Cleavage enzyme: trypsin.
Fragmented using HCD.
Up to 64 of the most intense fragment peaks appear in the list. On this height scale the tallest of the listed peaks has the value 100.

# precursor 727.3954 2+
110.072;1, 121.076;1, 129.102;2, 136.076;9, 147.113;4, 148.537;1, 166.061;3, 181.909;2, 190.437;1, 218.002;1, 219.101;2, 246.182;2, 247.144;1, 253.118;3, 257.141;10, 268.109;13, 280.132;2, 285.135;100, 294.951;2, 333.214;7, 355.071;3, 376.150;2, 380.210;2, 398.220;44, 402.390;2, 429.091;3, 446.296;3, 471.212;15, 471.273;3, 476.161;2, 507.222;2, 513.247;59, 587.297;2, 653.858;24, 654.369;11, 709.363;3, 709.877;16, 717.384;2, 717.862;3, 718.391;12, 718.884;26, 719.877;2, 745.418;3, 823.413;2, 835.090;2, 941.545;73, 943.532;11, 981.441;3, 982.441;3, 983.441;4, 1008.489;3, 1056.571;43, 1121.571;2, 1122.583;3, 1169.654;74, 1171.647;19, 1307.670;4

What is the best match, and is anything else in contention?
FHLDPVNGQISVK (prob. 99%)

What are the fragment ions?
110.072 = imm(H), 129.102 = y1-H2O, 147.113 = y1, 246.182 = y2, 257.141 = a2, 285.135 = b2, 333.214 = y3, 380.210 = b3-H2O, 398.220 = b3, 446.296 = y4, 471.273 = y9^2, 513.247 = b4, 653.858 = y12^2, 709.363 = b6, 718.391 = precursor-H2O^2, 718.884 = precursor-NH3^2, 745.418 = y7, 823.413 = b7, 941.545 = y9, 1008.489 = b9, 1056.571 = y10, 1121.571 = b10, 1122.583 = b10+i, 1169.654 = y11, 1307.670 = b12